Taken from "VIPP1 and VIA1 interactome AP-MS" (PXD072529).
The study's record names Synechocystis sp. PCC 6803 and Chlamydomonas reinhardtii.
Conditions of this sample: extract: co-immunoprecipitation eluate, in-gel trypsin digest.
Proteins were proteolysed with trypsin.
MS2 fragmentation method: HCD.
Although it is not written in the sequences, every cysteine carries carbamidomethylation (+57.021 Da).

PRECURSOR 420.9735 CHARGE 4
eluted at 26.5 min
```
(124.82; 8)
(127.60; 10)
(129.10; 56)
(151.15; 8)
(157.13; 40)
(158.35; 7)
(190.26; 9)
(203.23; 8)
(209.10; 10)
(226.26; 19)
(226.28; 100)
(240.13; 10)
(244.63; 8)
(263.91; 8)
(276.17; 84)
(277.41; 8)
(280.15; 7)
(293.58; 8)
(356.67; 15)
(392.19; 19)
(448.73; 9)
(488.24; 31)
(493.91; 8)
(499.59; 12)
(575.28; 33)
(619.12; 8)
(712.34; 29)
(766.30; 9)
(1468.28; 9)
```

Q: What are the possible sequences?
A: ALKEQTNLAHSPDTR
Assignment confidence: very high, 99%

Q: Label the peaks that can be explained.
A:
a2: 157.13
internal AH: 209.10
y4++: 244.63
y2: 276.17
y6++: 356.67
y7++: 392.19
y8++: 448.73
y4: 488.24
y13+++: 499.59
y5: 575.28
y6: 712.34

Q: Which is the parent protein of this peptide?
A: Metallo-beta-lactamase domain-containing protein (CHLRE_10g431400v5, A8IBA2, Chlamydomonas reinhardtii), residues 7 to 21.

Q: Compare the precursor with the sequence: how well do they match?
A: Using the theoretical m/z of 420.9721, one obtains an error of +3.4 ppm.